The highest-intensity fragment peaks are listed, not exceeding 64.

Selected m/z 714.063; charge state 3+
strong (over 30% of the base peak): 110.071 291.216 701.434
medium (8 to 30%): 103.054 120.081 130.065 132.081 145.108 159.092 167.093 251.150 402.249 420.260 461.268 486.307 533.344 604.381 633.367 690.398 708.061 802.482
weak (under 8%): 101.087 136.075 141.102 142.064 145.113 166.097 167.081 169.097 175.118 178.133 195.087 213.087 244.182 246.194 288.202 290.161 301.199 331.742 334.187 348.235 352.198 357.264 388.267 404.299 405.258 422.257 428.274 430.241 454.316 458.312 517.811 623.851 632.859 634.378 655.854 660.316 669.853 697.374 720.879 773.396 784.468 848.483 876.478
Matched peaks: 110.071 -> imm H | 120.081 -> imm F | 141.102 -> internal-PA-28 | 159.092 -> imm W | 169.097 -> internal-PA | 213.087 -> internal-PD | 244.182 -> b1 | 251.150 -> internal-LH | 291.216 -> y1 | 334.187 -> internal-LHT-18 | 352.198 -> internal-LHT | 357.264 -> b2 | 402.249 -> y2-18 | 420.260 -> y2 | 458.312 -> a3 | 461.268 -> y7-18^2 | 486.307 -> b3 | 517.811 -> y8-18^2 | 533.344 -> y3 | 604.381 -> y4 | 623.851 -> y10-18^2 | 632.859 -> y10^2 | 669.853 -> b10^2 | 690.398 -> b5 | 701.434 -> y5 | 708.061 -> prec-18^3 | 784.468 -> y6-18 | 802.482 -> y6 | 848.483 -> a6 | 876.478 -> b6
Peptide: (+144.10)-VLEFGWPDLHTPALEK(+144.10) [99%]
Modified residues: an iTRAQ 4-plex tag on the N-terminus and an iTRAQ 4-plex tag on K16 | Molecular formula: C96[13C]6H154N22[15N]2O26 | Monoisotopic mass: 2139.1608 Da | Intensity explained: 69% | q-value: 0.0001 | From protein: Tensin-1 (TNS1, Q9HBL0) | Position in protein: 199-214 | Taxon: Homo sapiens | Residues whose order the peaks leave open: F4-G5, P7-H10

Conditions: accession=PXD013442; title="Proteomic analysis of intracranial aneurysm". Species of origin: Homo sapiens. Recorded for this sample: material: brain vessel tissue; groups in itraq mix: control and three intracranial aneurysm subgroups (pooled). The protease here was trypsin. MS2 spectra: HCD, acquired on LTQ Orbitrap.